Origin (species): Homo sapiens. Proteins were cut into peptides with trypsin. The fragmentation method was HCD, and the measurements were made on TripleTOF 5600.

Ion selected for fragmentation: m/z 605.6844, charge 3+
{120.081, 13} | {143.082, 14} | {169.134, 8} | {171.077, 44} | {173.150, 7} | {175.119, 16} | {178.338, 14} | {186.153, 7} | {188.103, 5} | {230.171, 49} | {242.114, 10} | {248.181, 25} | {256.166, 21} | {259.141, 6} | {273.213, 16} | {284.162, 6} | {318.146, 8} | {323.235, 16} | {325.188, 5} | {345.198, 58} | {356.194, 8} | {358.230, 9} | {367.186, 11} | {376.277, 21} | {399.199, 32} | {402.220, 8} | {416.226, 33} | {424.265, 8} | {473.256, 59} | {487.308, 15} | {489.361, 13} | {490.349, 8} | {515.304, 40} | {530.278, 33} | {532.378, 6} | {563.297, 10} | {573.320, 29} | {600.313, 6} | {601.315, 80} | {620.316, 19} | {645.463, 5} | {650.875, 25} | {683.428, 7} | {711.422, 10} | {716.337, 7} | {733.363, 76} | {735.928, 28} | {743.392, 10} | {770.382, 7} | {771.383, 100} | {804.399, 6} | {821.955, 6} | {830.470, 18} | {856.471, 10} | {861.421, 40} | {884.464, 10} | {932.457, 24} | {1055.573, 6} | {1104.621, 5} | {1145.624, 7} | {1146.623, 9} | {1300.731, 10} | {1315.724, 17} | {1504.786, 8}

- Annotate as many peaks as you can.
  y1 = 376.277; y2 = 489.361; y3 = 645.463; y3^2 = 323.235; y5^2 = 424.265; y7 = 1104.621; y9^2 = 650.875; y11^2 = 735.928; b1 = 345.198; b2 = 402.220; b3 = 515.304; b5 = 711.422; a3 = 487.308; a5 = 683.428; internal-PVQ = 325.188; tag ion = 230.171

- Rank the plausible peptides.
  1. [TMT6plex]-N[Deamidated]GLPVQESDRLK[TMT6plex] (0.99)

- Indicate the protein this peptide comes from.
  Myosin-binding protein C, slow-type (MYBPC1, Q00872), residues 467 to 478.

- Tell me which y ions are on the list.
  y1, y2, y3, y5, y7, y9 and y11.

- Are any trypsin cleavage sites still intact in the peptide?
  1 found, after R10.

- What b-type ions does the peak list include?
  b1, b2, b3 and b5.